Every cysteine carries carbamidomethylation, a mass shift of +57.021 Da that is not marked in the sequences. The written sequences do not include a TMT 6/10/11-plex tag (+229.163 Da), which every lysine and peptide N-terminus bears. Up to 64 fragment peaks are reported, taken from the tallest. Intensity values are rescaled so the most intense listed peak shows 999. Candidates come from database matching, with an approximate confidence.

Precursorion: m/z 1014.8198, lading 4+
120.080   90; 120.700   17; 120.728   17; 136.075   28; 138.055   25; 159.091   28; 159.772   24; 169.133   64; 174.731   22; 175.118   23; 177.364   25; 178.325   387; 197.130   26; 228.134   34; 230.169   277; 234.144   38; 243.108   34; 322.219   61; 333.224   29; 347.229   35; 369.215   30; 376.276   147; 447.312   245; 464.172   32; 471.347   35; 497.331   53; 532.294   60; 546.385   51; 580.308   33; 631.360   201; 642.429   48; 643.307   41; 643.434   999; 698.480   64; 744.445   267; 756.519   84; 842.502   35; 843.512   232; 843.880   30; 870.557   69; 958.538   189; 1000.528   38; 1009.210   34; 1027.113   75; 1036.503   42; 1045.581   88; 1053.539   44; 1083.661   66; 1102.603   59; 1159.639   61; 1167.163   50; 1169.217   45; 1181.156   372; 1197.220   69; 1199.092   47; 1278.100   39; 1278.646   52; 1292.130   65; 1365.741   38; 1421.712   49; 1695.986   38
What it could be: {"STNVIVDSGGFDELGGLLKPTVASQNQNLPVAK": 0.99}
Molecular formula: C171[13C]12H302N43[15N]3O56
Calculated mass: 4055.2511 Da
Intensity explained: 71%
Bond coverage: 18 of 32
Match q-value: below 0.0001
What each peak is: [(120.080, "immonium F"), (169.133, "int. PV-CO"), (197.130, "int. PV"), (228.134, "int. NL"), (230.169, "whole tag"), (243.108, "int. QN"), (322.219, "y4++"), (369.215, "int. PTVA"), (376.276, "y1"), (447.312, "y2"), (471.347, "int. LK"), (532.294, "b3"), (546.385, "y3"), (631.360, "b4"), (643.434, "y4"), (744.445, "b5"), (756.519, "y5"), (843.512, "b6"), (870.557, "y6"), (958.538, "b7"), (1027.113, "y15++"), (1045.581, "b8"), (1083.661, "y16++"), (1102.603, "b9"), (1181.156, "b19++"), (1197.220, "y19++"), (1421.712, "b12")]

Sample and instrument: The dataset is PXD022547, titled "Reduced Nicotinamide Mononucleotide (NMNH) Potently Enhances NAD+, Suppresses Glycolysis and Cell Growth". In terms of species, the sample is from Homo sapiens. Experimental condition: material: cultured cells. Digest: trypsin. The instrument in this experiment was Orbitrap Fusion Lumos; ions were fragmented by HCD.